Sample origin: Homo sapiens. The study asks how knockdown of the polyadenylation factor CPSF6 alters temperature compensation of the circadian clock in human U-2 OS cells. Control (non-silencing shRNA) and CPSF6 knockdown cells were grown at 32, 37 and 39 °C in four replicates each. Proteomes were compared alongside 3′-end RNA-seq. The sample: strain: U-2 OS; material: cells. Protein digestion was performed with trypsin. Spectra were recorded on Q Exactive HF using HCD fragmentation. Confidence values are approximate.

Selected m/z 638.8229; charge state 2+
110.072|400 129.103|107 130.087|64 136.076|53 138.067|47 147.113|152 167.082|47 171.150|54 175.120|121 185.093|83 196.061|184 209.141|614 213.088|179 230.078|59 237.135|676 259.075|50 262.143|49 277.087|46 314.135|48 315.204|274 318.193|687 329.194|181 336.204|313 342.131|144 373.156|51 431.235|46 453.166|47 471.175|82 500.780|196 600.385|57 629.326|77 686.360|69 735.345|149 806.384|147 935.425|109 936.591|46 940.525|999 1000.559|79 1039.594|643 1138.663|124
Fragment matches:
147.113 → y1+
315.204 → y3+
1000.559 → y9+
500.780 → y9++
277.087 → b2+
129.103 → y1-H2O+
130.087 → y1-NH3+
213.088 → b2-CH4SO+
259.075 → b2-H2O+
Best hit: EM(+15.99)PM(+15.99)QTLVPAK
ID confidence: probable
PTMs: oxidation on M2 and oxidation on M4
Error: +8.6 ppm
Explained intensity: 15%
Bonds covered: 3 of 10
Species: Homo sapiens
Residues whose order the peaks leave open: E1-M2, P3-V8, P9-A10
Likely co-fragmented peptide: HVVPNEVVVQR [z=2] - y1+ 175.120, b2+ 237.135, b3+ 336.204, y5+ 600.385, y8+ 940.525, y9+ 1039.594, y10+ 1138.663